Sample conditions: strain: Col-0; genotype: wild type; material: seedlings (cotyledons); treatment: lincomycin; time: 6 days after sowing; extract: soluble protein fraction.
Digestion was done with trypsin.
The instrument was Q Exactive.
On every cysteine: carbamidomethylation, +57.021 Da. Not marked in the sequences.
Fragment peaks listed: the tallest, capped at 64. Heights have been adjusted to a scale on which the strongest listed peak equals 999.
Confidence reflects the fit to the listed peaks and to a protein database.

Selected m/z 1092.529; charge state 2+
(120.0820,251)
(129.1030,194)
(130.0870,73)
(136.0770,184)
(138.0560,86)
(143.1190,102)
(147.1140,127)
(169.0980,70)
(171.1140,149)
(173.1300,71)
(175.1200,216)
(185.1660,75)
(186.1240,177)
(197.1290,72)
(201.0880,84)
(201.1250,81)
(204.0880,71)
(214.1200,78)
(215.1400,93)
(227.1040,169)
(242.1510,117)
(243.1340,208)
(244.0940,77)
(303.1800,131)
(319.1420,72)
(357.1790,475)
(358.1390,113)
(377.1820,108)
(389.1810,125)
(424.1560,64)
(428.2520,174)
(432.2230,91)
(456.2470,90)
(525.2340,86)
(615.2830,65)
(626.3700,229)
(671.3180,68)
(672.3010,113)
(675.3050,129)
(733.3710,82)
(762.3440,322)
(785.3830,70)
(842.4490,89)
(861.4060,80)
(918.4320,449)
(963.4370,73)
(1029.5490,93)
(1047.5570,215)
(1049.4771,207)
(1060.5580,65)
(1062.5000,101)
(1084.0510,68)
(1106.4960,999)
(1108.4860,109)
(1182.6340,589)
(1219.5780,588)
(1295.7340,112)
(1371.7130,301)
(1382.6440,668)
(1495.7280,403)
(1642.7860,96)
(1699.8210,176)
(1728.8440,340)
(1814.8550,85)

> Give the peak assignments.
175.1200: y1 +R; 303.1800: y3 +GA; 432.2230: y4 +E; 675.3050: y7 +GGE; 762.3440: y8 +S; 861.4060: y9 +V; 918.4320: y10 +G; 1049.4771: y11 +M; 1106.4960: y12 +G; 1219.5780: y13 +L; 1382.6440: y14 +Y; 1495.7280: y15 +L; 1642.7860: y16 +F; 1699.8210: y17 +G; 171.1140: b2 +AV; 242.1510: b3 +A; 963.4370: y19-NH3++; 671.3180: b7-H2O; 672.3010: b7-NH3; 785.3830: b8-NH3; 1060.5580: b10-H2O; 143.1190: a2; 201.0880: internal-AE; 244.0940: internal-EN; 319.1420: internal-NGF; 120.0820: imm F; 136.0770: imm Y

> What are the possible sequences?
AVAENGFLYLGMGVSGGEEGAR
Certainty: confident, 99%

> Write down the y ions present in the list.
y1, y3, y4, y7, y8, y9, y10, y11, y12, y13, y14, y15, y16 and y17.

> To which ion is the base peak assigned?
The peak at m/z 1106.4960 is the ion y12, which here means the last 12 residues (GMGVSGGEEGAR), charge 1+.

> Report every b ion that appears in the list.
b2 and b3.

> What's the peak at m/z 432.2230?
The peak at m/z 432.2230 is assigned to y4, which represents the last 4 residues (EGAR), charge 1+.